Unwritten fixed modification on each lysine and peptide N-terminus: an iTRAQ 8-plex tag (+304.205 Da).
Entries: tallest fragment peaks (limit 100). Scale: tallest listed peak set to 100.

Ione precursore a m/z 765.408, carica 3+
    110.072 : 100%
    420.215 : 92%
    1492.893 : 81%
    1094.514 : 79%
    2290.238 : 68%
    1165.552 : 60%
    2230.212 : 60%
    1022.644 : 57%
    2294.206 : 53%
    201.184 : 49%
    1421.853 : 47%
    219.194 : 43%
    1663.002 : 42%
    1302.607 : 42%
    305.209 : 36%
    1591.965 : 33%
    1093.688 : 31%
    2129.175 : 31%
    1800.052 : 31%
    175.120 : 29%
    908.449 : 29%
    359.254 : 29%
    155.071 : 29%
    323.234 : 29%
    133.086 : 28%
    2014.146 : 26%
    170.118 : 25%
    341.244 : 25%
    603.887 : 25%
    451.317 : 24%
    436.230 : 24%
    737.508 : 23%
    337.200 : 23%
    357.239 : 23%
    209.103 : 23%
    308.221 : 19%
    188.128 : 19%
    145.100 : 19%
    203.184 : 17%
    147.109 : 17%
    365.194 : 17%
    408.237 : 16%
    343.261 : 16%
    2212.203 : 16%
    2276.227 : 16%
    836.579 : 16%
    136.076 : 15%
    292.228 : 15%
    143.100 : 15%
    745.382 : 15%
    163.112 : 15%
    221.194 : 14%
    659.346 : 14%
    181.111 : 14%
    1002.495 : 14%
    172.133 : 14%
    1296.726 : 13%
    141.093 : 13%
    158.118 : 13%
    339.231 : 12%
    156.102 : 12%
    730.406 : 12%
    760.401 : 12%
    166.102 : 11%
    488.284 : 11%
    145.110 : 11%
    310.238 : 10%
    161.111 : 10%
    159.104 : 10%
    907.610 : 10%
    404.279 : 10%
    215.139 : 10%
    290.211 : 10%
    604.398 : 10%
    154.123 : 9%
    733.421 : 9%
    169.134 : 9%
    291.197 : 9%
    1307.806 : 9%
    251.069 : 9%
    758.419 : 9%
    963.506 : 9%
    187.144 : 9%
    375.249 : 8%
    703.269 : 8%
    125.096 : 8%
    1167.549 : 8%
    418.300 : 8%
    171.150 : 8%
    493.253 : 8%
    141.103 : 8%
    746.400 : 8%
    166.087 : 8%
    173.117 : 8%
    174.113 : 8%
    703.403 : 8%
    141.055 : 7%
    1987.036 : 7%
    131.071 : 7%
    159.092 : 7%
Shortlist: {"KVADALTNAVAHVDDM[+15.9949]": "65%", "KVADALTNAVAH[+15.9949]VDDM": "30%"}
Protein match: Hemoglobin subunit alpha (HBA1, P69905); Position in protein: 62-77; Measured neutral mass: 2293.202 Da
Assignments (top candidate): 110.07 immonium H | 1492.89 b9+ | 1022.64 b4+ | 2294.21 prec+ | 1421.85 b8+ | 1663.00 b11+ | 1591.97 b10+ | 1093.69 b5+ | 2129.18 b15+ | 1800.05 b12+ | 2014.15 b14+ | 603.89 b6++ | 737.51 b1+ | 836.58 b2+ | 907.61 b3+ | 1307.81 b7+ | 703.27 y6+

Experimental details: Sample origin: Homo sapiens. A non-randomized clinical trial compared topical allogeneic adipose-derived stem cells in fibrin gel with fibrin gel alone for neuropathic diabetic foot ulcers. Wound scrapings from a subset of patients in each group were collected before (day 0) and one week after (day 7) application and profiled by iTRAQ proteomics to find proteins linked to healing. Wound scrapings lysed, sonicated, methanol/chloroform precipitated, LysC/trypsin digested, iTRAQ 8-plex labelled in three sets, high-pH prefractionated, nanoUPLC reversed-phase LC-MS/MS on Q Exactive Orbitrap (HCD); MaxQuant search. Recorded for this sample: material: wound scraping; clinical group: neuropathic diabetic foot ulcer. Proteolysis was carried out with trypsin. MS/MS acquired on Q Exactive. These are deconvoluted peaks, so an ion of higher charge, the precursor included, can appear at its 1+ m/z.